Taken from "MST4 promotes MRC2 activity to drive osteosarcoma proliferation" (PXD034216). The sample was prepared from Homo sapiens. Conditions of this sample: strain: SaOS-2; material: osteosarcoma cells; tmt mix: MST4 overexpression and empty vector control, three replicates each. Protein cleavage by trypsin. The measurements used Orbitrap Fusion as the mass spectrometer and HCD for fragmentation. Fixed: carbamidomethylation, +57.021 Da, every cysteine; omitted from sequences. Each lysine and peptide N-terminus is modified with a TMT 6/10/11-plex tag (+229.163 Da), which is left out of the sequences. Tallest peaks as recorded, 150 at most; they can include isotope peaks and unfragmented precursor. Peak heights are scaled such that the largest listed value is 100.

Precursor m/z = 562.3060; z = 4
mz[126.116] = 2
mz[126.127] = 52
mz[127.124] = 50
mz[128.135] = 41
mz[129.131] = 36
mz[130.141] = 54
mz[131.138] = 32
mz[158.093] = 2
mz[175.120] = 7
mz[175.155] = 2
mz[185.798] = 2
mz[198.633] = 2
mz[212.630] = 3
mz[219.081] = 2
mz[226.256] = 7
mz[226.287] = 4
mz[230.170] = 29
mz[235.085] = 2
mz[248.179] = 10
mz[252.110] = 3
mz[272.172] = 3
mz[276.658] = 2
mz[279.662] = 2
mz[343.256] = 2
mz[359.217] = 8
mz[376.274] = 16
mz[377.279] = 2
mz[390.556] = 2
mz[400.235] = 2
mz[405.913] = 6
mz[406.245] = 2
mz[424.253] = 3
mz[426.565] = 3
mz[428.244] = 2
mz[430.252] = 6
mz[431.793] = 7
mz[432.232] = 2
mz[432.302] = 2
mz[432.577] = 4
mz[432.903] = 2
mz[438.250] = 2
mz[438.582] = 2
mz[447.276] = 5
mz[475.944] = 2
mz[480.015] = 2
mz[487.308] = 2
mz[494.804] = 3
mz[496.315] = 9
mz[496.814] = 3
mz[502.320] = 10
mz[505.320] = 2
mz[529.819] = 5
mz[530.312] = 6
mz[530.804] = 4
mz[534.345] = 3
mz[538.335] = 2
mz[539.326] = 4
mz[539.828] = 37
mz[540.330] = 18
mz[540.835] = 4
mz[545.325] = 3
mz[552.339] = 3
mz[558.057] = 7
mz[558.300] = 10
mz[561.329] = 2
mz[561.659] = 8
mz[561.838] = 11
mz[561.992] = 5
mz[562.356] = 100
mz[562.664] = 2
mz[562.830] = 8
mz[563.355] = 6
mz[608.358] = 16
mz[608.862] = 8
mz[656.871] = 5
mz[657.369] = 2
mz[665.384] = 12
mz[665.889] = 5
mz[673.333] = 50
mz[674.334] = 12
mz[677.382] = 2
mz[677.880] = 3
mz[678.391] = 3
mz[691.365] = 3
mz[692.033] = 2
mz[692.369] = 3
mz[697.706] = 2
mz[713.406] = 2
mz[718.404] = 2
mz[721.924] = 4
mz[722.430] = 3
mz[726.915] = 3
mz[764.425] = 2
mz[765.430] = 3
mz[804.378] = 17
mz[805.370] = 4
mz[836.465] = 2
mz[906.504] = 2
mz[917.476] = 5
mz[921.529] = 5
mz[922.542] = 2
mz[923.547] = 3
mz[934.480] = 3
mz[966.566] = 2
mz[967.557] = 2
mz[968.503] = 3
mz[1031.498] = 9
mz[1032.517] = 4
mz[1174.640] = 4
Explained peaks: 376.274 y_1 +K; 505.320 y_2 +E; 431.793 y_3 2+ +K; 496.315 y_4 2+ +E; 539.828 y_5 2+ +S; 608.358 y_6 2+ +H; 405.913 y_6 3+; 665.384 y_7 2+ +N; 721.924 y_8 2+ +L; 359.217 b_1 +E; 430.252 b_2 +A; 558.300 b_3 +Q; 673.333 b_4 +D; 804.378 b_5 +M; 917.476 b_6 +L; 1031.498 b_7 +N; 487.308 y_2-H2O; 656.871 y_7-NH3 2+; 713.406 y_8-NH3 2+; 530.312 a_3; 558.057 parent-NH3 4+; 252.110 int. NH; 230.170 intact tag; 126.116 tag reporter; 126.127 tag reporter; 127.124 tag reporter; 128.135 tag reporter; 129.131 tag reporter; 130.141 tag reporter; 131.138 tag reporter; 377.279 y_1 M+1; 406.245 y_6 3+ M+1; 496.814 y_4 2+ M+1; 540.330 y_5 2+ M+1; 540.835 y_5 2+ M+2; 608.862 y_6 2+ M+1; 657.369 y_7-NH3 2+ M+1; 665.889 y_7 2+ M+1; 674.334 b_4 M+1; 722.430 y_8 2+ M+1
What it could be:
  EAQDMLNHSEKEK (99%)
Modified residues: only the fixed ones | Chemical formula: C87[13C]12H163N22[15N]3O31S | Theoretical neutral mass: 2245.1981 Da | Mass error: -1.4 ppm | Protein: Rho-associated protein kinase 1 (ROCK1, Q13464) | Measured neutral mass: 2245.195 Da